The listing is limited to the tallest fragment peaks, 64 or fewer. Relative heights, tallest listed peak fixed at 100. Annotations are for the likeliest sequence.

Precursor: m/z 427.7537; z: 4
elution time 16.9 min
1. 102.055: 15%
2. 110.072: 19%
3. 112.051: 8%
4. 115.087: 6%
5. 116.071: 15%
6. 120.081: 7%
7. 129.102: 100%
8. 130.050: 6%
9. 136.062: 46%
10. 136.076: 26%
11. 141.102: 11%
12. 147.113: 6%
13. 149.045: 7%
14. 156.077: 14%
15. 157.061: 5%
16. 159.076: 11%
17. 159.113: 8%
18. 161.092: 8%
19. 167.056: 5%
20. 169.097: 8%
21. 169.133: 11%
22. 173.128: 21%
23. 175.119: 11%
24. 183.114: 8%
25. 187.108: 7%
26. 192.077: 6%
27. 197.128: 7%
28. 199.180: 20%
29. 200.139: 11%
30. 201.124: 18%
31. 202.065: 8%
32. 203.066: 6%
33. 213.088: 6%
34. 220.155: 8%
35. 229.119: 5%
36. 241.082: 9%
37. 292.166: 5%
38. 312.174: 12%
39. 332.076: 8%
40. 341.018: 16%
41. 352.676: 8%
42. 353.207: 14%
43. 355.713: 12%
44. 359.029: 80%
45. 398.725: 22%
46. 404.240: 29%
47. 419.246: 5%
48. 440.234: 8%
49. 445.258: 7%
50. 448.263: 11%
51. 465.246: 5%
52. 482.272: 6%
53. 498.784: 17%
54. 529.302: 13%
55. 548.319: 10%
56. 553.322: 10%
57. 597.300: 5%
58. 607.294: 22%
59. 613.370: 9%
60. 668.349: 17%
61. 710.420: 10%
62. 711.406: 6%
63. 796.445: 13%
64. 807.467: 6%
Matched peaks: 175.119 y1; 312.174 y2; 440.234 y3; 553.322 y4; 668.349 y5; 796.445 y6; 398.725 y6++; 448.263 y7++; 498.784 y8++; 548.319 y9++; 129.102 b2++; 613.370 b5; 102.055 imm. E; 110.072 imm. H
Interpretation: KKNLEVTVKDLQHR, confident
Modifications: none | Theoretical neutral mass: 1706.9792 Da | Error: +3.8 ppm | Explained intensity: 31% | Cleavages seen: 10 of 13 | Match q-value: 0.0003 | Measured neutral mass: 1706.986 Da | Order not shown by the fragments: N3-E5

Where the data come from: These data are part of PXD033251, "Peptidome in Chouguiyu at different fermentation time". Species sampled: Siniperca chuatsi. Conditions of this sample: material: fermented fish (Chouguiyu); treatment: spontaneous fermentation; time: 8 days fermentation; extract: peptide extract (0.01 M HCl, ethanol deproteinised). Note that the peptides were measured with no protease digestion. Mass spectrometer: Q Exactive HF. Fragmentation method: HCD.